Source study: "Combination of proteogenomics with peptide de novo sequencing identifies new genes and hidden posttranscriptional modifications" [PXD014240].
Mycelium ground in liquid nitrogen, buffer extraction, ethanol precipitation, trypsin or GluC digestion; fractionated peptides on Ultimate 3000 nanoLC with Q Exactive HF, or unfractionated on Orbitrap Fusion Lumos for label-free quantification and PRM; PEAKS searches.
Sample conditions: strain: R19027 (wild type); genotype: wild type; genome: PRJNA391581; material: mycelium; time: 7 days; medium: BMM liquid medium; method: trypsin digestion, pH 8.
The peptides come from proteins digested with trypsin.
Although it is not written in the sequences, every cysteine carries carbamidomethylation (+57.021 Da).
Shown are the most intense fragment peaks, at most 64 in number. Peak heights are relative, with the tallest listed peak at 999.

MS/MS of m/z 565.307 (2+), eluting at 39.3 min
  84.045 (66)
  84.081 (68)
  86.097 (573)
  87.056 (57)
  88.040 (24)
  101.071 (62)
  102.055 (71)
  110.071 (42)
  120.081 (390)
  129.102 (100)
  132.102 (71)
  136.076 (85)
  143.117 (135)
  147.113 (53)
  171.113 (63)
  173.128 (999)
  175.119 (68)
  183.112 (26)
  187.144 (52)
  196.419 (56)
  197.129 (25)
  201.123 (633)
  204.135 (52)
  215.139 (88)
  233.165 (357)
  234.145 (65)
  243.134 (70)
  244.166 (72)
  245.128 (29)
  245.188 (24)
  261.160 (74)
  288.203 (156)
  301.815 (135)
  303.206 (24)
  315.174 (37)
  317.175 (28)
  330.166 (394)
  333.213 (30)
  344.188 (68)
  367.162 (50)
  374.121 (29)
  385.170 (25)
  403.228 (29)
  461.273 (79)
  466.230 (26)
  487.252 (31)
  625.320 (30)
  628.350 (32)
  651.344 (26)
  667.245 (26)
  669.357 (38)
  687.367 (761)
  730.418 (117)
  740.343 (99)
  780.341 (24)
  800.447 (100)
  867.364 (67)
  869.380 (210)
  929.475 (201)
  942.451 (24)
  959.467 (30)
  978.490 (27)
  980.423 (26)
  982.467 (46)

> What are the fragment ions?
y1+	147.113
y2+	204.135
y3+	303.206
y5+	461.273
y7+	687.367
y7++	344.188
y8+	800.447
b2+	201.123
b3+	330.166
y1-H2O+	129.102
b2-H2O+	183.112
b6-H2O+	651.344
a2+	173.128
LE-CO internal	215.139
LE internal	243.134
PEGT internal	385.170
Imm-E-H2O	84.045
Imm-K-NH3	84.081
Imm-L/I	86.097
Imm-E	102.055

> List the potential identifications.
SLEIPEGTVGK - 0.99

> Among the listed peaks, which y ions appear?
y1, y2, y3, y5, y7 and y8.

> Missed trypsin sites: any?
Missed cleavages: none.